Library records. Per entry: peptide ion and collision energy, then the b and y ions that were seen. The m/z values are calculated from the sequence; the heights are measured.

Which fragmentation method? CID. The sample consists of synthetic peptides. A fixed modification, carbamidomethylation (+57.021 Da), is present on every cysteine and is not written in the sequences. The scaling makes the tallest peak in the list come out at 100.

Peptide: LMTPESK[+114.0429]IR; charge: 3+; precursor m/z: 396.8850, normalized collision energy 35
175.119 4 [y_1] | 245.132 20 [b_2] | 265.674 2 [y_3 2+] |
288.203 12 [y_2] | 309.190 16 [y_4 2+] | 346.180 6 [b_3] |
373.711 2 [y_5 2+] | 422.238 25 [y_6 2+] | 443.232 2 [b_4] |
451.226 3 [b_7 2+] | 472.762 100 [y_7 2+] | 507.768 2 [b_8 2+] |
530.341 12 [y_3] | 538.282 21 [y_8 2+] | 572.275 2 [b_5] |
617.373 5 [y_4]

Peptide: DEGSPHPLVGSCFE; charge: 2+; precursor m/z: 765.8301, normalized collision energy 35
245.077 8 [b_2] | 295.129 27 [y_2] | 302.098 5 [b_3] |
389.130 12 [b_4] | 417.193 3 [b_8 2+] | 455.159 17 [y_3] |
466.727 1 [b_9 2+] | 486.183 2 [b_5] | 538.754 5 [b_11 2+] |
542.192 8 [y_4] | 571.769 21 [y_10 2+] | 599.213 38 [y_5] |
615.285 23 [y_11 2+] | 618.769 16 [b_12 2+] | 623.242 24 [b_6] |
643.795 100 [y_12 2+] | 692.304 98 [b_13 2+] | 698.281 40 [y_6] |
708.317 21 [y_13 2+] | 720.295 4 [b_7] | 811.365 2 [y_7] |
833.379 37 [b_8] | 908.418 32 [y_8] | 932.447 97 [b_9] |
989.469 16 [b_10] | 1045.477 3 [y_9] | 1076.501 26 [b_11] |
1142.530 48 [y_10] | 1229.562 6 [y_11] | 1236.531 48 [b_12] |
1286.583 13 [y_12] | 1383.600 7 [b_13]

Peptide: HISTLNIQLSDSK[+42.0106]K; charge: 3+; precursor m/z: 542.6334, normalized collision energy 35
276.661 1 [b_5 2+] | 317.218 3 [y_2] | 333.682 6 [b_6 2+] |
360.200 13 [y_6 2+] | 390.224 61 [b_7 2+] | 404.250 7 [y_3] |
424.230 16 [y_7 2+] | 439.230 2 [b_4] | 454.253 32 [b_8 2+] |
480.772 18 [y_8 2+] | 510.795 100 [b_9 2+] | 519.277 25 [y_4] |
552.314 7 [b_5] | 554.311 12 [b_10 2+] | 606.309 80 [y_5] |
611.825 4 [b_11 2+] | 655.341 4 [b_12 2+] | 666.357 56 [b_6] |
688.375 1 [y_12 2+] | 719.393 58 [y_6] | 740.394 11 [b_13 2+] |
779.441 14 [b_7] | 847.452 25 [y_7] | 907.500 22 [b_8] |
960.536 1 [y_8]

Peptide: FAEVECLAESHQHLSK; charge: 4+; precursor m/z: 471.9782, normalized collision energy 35
147.113 2 [y_1] | 219.113 12 [b_2] | 234.145 2 [y_2] |
279.484 1 [y_7 3+] | 346.177 10 [y_9 3+] | 347.229 2 [y_3] |
348.155 8 [b_3] | 375.206 3 [y_6 2+] | 383.872 10 [y_10 3+] |
418.722 17 [y_7 2+] | 437.215 16 [y_11 3+] | 447.224 11 [b_4] |
480.230 3 [y_12 3+] | 483.244 26 [y_8 2+] | 484.288 4 [y_4] |
513.561 13 [b_13 3+] | 518.762 100 [y_9 2+] | 556.267 15 [y_14 3+] |
575.304 65 [y_10 2+] | 576.266 22 [b_5] | 579.946 14 [y_15 3+] |
612.346 2 [y_5] | 655.320 34 [y_11 2+] | 719.841 5 [y_12 2+] |
736.297 28 [b_6] | 769.375 6 [y_13 2+] | 849.381 5 [b_7]

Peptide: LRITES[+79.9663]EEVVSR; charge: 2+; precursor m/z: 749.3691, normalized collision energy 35
262.151 29 [y_2] | 270.192 37 [b_2] | 359.690 5 [y_6 2+] |
361.219 68 [y_3] | 383.277 19 [b_3] | 390.686 7 [b_6 2+] |
443.189 4 [y_7 2+] | 455.208 2 [b_7 2+] | 460.288 91 [y_4] |
484.324 20 [b_4] | 507.711 3 [y_8 2+] | 519.729 16 [b_8 2+] |
558.234 2 [y_9 2+] | 569.263 10 [b_9 2+] | 589.330 43 [y_5] |
613.367 100 [b_5] | 614.776 21 [y_10 2+] | 618.797 29 [b_10 2+] |
662.313 9 [b_11 2+] | 692.827 37 [y_11 2+] | 718.373 94 [y_6] |
885.371 35 [y_7] | 909.408 5 [b_7] | 1014.414 6 [y_8] |
1038.450 33 [b_8] | 1115.462 23 [y_9] | 1137.519 37 [b_9] |
1228.546 37 [y_10] | 1236.587 51 [b_10] | 1323.619 5 [b_11]

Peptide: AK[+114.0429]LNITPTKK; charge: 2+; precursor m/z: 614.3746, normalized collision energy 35
275.208 4 [y_2] | 314.182 19 [b_2] | 376.255 10 [y_3] |
427.266 26 [b_3] | 457.787 3 [y_8 2+] | 473.308 68 [y_4] |
477.274 2 [b_8 2+] | 541.309 8 [b_4] | 574.356 59 [y_5] |
578.856 36 [y_9 2+] | 654.393 29 [b_5] | 687.440 19 [y_6] |
755.441 47 [b_6] | 801.483 56 [y_7] | 852.494 5 [b_7] |
914.567 100 [y_8] | 953.541 7 [b_8] | 1081.636 18 [b_9]

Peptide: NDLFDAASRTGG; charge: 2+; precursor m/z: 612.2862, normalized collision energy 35
230.077 14 [b_2] | 234.108 21 [y_3] | 343.161 81 [b_3] |
390.210 31 [y_4] | 441.209 2 [y_9 2+] | 477.242 61 [y_5] |
490.230 34 [b_4] | 495.736 30 [b_9 2+] | 497.751 6 [y_10 2+] |
546.259 49 [b_10 2+] | 548.279 57 [y_6] | 555.265 12 [y_11 2+] |
574.770 24 [b_11 2+] | 605.257 2 [b_5] | 619.316 31 [y_7] |
676.294 20 [b_6] | 734.343 100 [y_8] | 747.331 28 [b_7] |
834.363 16 [b_8] | 881.411 94 [y_9] | 990.464 83 [b_9] |
994.495 18 [y_10] | 1091.512 6 [b_10]

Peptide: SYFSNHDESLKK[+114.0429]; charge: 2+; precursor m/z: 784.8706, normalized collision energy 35
251.103 6 [b_2] | 261.156 32 [y_1] | 368.656 1 [b_6 2+] |
389.251 32 [y_2] | 398.171 5 [b_3] | 417.222 2 [y_6 2+] |
426.170 3 [b_7 2+] | 485.203 8 [b_4] | 490.691 2 [b_8 2+] |
502.335 10 [y_3] | 534.207 4 [b_9 2+] | 542.773 2 [y_8 2+] |
586.289 23 [y_9 2+] | 589.367 30 [y_4] | 590.749 16 [b_10 2+] |
599.246 4 [b_5] | 654.796 5 [b_11 2+] | 659.823 100 [y_10 2+] |
718.409 32 [y_5] | 736.305 25 [b_6] | 741.355 13 [y_11 2+] |
833.436 46 [y_6] | 851.332 24 [b_7] | 970.495 40 [y_7] |
980.374 27 [b_8] | 1067.406 12 [b_9] | 1084.538 12 [y_8] |
1171.570 15 [y_9] | 1180.491 36 [b_10] | 1308.585 45 [b_11] |
1318.639 5 [y_10]

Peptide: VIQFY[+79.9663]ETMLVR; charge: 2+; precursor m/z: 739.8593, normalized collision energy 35
213.160 1 [b_2] | 274.187 9 [y_2] | 341.218 13 [b_3] |
374.705 8 [y_6 2+] | 387.271 25 [y_3] | 488.287 5 [b_4] |
496.220 4 [y_7 2+] | 518.312 16 [y_4] | 569.754 2 [y_8 2+] |
619.360 12 [y_5] | 633.783 100 [y_9 2+] | 690.325 18 [y_10 2+] |
731.316 36 [b_5] | 748.402 7 [y_6] | 860.359 7 [b_6] |
961.407 7 [b_7] | 991.432 21 [y_7] | 1092.447 15 [b_8] |
1138.500 49 [y_8] | 1205.531 14 [b_9] | 1304.600 26 [b_10]

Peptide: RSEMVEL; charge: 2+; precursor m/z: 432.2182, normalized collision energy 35
132.102 19 [y_1] | 244.140 24 [b_2] | 261.145 8 [y_2] |
302.150 2 [b_5 2+] | 360.213 2 [y_3] | 366.671 56 [b_6 2+] |
373.183 10 [b_3] | 491.253 9 [y_4] | 603.292 5 [b_5] |
620.296 55 [y_5] | 732.334 100 [b_6]